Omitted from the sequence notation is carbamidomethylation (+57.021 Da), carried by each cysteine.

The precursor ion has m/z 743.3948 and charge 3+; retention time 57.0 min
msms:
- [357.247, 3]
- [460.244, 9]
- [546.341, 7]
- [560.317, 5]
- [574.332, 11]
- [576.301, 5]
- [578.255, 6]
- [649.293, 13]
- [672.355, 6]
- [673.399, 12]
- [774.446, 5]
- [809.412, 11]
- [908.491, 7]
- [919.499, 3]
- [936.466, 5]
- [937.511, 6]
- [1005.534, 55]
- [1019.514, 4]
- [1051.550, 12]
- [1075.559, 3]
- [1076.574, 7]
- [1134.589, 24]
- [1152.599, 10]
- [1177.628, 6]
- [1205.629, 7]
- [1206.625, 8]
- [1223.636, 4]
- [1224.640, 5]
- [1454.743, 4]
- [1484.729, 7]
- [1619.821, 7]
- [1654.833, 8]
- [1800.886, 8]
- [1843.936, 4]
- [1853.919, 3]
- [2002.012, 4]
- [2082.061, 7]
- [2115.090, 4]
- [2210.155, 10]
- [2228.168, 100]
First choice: LTYLQWLSFANNRLFDVK
Confidence: 90%
Chemical formula: C106H158N26O27
Error: -7.4 ppm
Bonds covered: 5 of 17
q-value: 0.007
Protein: Leucine-rich repeat-containing protein 23 (lrrc23, A0A6P6MNT5)
Protein positions: 126-143
Neutral mass: 2227.163 Da
Stretches of unproven order: T2-S8, N11-V17
Explained peaks:
  1076.574 y9
  2115.090 y17
  1005.534 b8
  1152.599 b9
  1223.636 b10
  2082.061 b17
  1134.589 b9-H2O
  1205.629 b10-H2O
  2228.168 prec
  1206.625 b10-H2O isotope
  1224.640 b10 isotope

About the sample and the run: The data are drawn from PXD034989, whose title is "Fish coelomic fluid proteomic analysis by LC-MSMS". Digested with trypsin. The mass spectrometer used for acquisition was timsTOF Pro.